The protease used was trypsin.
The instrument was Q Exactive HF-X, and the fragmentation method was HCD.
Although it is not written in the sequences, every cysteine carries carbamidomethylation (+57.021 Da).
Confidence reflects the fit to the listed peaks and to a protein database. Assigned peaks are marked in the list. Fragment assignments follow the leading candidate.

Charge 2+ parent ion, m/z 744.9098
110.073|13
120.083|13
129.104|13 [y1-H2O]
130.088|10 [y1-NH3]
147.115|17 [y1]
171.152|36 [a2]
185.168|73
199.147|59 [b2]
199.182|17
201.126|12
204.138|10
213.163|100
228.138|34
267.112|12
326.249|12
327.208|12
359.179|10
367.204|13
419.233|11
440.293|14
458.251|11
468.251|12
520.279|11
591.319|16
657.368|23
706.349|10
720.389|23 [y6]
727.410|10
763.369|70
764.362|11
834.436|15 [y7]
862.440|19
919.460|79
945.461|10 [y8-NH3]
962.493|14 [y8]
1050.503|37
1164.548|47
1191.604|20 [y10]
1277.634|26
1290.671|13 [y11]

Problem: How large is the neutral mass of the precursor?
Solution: 1487.805 Da, calculated as (m/z − 1.00728) × 2.

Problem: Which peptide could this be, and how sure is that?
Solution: {"VVVTQQNPMMTLK": 0.99}
Likely interfering peptide: IVINMGVGDATSNAK (2+), giving b2 213.16, b3 326.25, y4 419.23, b4 440.29, y5 520.28, y6 591.32, y7 706.35, y8 763.37, y9 862.44, y10 919.46, y11 1050.50, y12 1164.55, y13 1277.63